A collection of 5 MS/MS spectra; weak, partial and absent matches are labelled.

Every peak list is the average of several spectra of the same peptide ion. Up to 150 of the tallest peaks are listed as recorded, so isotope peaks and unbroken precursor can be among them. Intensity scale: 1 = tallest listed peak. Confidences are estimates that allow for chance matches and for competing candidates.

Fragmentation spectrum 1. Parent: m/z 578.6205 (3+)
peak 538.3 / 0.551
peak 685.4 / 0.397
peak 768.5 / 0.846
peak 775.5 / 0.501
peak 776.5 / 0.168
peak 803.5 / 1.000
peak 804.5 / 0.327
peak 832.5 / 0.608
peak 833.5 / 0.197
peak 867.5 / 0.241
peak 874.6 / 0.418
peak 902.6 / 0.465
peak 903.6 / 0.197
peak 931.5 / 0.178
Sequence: RPPSAFFVFM(+15.99)SEFR
Confidence: 90%
Assigned peaks:
ion	m/z
y4	538.3
y5	685.4
b7	803.5
b7 13C	804.5
y6	832.5
y6 13C	833.5
b8	902.6
b8 13C	903.6
y7	931.5

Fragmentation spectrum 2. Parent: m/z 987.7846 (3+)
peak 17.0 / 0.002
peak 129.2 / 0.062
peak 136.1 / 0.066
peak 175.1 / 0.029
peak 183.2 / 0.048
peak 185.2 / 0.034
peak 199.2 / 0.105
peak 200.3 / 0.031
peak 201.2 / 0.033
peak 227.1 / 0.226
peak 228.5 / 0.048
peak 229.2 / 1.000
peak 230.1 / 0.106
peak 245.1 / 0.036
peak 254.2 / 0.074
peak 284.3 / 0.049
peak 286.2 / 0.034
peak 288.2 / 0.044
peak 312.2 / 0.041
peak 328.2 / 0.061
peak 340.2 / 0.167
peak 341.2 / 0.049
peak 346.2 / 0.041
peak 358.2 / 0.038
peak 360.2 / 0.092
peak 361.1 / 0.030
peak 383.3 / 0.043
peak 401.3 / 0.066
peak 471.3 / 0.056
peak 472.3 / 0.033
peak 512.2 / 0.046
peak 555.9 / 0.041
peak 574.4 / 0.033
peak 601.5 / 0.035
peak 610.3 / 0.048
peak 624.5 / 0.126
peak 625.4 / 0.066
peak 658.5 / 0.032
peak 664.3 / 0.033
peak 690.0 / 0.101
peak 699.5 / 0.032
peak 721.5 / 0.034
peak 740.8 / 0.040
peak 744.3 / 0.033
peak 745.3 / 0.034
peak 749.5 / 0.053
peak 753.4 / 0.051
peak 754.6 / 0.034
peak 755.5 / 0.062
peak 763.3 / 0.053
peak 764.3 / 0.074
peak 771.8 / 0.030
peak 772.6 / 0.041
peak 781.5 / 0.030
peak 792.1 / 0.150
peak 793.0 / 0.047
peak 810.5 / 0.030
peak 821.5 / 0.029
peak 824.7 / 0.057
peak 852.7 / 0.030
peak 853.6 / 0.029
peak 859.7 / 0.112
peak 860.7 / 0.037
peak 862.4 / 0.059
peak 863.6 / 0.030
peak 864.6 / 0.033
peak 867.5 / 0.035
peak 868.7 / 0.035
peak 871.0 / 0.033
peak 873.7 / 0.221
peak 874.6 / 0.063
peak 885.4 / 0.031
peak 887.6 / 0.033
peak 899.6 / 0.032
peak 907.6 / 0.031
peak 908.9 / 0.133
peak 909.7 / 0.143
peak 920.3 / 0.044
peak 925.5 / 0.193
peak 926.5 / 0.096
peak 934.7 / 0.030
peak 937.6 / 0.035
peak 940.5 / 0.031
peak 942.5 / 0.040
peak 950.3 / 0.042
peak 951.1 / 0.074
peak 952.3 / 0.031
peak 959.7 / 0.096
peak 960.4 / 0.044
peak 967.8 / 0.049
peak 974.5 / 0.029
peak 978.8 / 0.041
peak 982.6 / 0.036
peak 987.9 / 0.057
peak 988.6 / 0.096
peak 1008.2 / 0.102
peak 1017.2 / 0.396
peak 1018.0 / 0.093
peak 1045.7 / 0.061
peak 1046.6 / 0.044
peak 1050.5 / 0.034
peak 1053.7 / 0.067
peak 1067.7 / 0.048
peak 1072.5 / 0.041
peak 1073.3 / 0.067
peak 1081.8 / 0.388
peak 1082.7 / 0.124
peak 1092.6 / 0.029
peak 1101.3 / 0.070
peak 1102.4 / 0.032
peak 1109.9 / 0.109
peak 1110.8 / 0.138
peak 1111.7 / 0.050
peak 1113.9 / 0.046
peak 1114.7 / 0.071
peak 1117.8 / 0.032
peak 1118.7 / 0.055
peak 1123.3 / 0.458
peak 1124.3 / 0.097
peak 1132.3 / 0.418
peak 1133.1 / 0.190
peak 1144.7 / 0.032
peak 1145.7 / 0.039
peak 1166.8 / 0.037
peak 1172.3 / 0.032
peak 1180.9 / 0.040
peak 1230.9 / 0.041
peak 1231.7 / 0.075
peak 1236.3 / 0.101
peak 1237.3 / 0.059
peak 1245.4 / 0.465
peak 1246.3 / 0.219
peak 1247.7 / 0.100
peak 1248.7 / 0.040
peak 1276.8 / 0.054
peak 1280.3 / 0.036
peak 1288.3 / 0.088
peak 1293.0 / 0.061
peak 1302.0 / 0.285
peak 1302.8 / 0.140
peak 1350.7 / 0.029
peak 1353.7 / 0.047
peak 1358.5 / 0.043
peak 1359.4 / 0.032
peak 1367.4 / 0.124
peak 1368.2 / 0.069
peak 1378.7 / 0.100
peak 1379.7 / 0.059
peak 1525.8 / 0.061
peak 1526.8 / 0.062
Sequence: RPEEIGAGDQGHMFGYATDETPELMPL
Confidence: 99%
Assigned peaks:
ion	m/z
Imm-Y	136.1
y2	229.2
b2	254.2
y3	360.2
y3 13C	361.1
b3	383.3
b4	512.2
b12²⁺	624.5
b13²⁺	690.0
y6	699.5
b7	753.4
b15²⁺	792.1
b8	810.5
b16²⁺	873.7
b17²⁺	908.9
b9	925.5
b18²⁺	959.7
b19-H2O²⁺	1008.2
b19²⁺	1017.2
b10	1053.7
b20²⁺	1081.8
b11-H2O	1092.6
b11	1110.8
b11 13C	1111.7
b21-H2O²⁺	1123.3
b21²⁺	1132.3
y10	1145.7
b23-H2O²⁺	1236.3
b23²⁺	1245.4
b12	1247.7
b12 13C	1248.7
b24²⁺	1302.0
b25²⁺	1367.4
b13	1378.7
b14	1525.8
b14 13C	1526.8

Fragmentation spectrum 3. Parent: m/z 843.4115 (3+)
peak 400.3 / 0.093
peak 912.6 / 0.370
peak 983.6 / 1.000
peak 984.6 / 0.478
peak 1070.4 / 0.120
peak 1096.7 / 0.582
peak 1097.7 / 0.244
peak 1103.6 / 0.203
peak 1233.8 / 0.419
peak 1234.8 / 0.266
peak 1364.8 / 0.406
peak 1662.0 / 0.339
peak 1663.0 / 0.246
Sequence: SQSSNDTFPTVMHIATAVEIHSR
Confidence: 90%
Assigned peaks:
ion	m/z
y8	912.6
y9	983.6
y9 13C	984.6
y19²⁺	1070.4
y10	1096.7
y10 13C	1097.7
y11	1233.8
y11 13C	1234.8
y12	1364.8
y15	1662.0
y15 13C	1663.0

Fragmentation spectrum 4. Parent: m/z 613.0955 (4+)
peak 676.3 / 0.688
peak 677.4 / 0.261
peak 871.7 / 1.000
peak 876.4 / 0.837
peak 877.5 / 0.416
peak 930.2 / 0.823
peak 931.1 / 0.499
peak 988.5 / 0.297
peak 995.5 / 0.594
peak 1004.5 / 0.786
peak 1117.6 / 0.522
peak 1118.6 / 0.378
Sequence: SILGLSHGFLLGHLQSLGLDFPK
Confidence: 60%
Assigned peaks:
ion	m/z
y6	676.3
y6 13C	677.4
y16²⁺	871.7
y8	876.4
y8 13C	877.5
y9	1004.5
y10	1117.6
y10 13C	1118.6

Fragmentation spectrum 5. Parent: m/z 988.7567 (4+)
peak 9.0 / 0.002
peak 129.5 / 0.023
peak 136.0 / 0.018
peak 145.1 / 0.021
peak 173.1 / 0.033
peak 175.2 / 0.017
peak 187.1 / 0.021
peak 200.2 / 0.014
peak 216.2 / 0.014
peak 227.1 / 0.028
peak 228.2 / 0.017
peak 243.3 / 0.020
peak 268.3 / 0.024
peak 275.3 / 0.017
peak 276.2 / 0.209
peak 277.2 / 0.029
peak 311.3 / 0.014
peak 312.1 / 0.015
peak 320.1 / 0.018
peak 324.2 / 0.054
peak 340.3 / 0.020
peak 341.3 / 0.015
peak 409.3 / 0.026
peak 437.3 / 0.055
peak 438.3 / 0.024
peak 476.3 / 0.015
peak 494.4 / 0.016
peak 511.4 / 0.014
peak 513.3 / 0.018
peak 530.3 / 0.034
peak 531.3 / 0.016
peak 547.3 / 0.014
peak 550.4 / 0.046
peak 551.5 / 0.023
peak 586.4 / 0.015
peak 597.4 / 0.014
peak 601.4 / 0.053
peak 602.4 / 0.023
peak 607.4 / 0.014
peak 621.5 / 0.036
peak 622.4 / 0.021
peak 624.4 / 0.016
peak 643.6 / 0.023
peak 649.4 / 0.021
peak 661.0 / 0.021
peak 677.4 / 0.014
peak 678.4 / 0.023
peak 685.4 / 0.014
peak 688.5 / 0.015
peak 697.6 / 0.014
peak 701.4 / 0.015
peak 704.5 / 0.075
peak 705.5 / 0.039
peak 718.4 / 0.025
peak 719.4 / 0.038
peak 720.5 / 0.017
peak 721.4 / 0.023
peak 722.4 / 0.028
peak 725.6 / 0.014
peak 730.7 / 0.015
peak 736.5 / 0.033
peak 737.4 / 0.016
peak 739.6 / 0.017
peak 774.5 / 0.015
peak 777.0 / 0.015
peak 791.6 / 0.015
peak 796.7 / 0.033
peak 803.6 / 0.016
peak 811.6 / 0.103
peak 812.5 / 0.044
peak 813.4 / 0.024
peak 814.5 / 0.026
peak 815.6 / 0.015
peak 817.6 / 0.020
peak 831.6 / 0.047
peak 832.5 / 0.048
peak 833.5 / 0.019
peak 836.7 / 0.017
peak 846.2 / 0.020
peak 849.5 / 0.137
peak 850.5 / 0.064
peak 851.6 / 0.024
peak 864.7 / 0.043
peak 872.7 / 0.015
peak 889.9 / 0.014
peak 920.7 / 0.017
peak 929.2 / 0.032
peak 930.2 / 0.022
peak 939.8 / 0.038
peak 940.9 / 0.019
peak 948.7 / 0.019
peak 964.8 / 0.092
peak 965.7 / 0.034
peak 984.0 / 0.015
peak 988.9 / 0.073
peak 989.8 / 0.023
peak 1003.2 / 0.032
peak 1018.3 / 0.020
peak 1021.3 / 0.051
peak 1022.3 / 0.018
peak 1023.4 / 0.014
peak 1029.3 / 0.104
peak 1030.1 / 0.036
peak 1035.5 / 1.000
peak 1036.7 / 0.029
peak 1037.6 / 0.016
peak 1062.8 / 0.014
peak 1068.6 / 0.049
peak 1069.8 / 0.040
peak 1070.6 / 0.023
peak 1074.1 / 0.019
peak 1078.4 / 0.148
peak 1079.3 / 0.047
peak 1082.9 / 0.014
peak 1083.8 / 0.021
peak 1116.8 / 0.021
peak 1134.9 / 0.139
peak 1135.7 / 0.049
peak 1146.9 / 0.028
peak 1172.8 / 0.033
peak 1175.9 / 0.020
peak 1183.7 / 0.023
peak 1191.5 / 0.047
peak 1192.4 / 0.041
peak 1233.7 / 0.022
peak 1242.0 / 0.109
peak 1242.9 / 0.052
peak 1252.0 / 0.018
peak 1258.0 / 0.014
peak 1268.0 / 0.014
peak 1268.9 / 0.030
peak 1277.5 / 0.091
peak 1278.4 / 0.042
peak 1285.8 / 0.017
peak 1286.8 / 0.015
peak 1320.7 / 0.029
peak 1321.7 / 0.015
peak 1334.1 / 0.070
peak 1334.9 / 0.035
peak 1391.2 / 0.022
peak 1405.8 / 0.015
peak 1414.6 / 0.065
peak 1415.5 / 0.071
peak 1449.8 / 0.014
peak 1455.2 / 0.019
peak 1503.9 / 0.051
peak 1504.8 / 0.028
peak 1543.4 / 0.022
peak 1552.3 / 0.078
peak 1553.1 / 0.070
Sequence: TAFSSQNIPPEILATLLN(+0.98)LAEFMEHDEKPLPIDTR
Confidence: 99%
Assigned peaks:
ion	m/z
a2	145.1
y2	276.2
y5	601.4
y5 13C	602.4
b7-H2O	718.4
b7	736.5
b7 13C	737.4
y7	811.6
y7 13C	812.5
b8-H2O	831.6
b8	849.5
b8 13C	850.5
y8	939.8
y8 13C	940.9
y16²⁺ or y25-H2O³⁺	964.8
y17²⁺	1021.3
y27-H2O³⁺	1029.3
y27³⁺	1035.5
y9	1068.6
y9 13C	1069.8
y18²⁺	1078.4
y19²⁺	1134.9
y10	1183.7
y21²⁺	1242.0
y22²⁺	1277.5
y11	1320.7
y11 13C	1321.7
y26²⁺	1503.9

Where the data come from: Sample from Zea mays. Fragmentation mode: HCD. Fragments were measured at unit resolution, so match them within 0.5 m/z.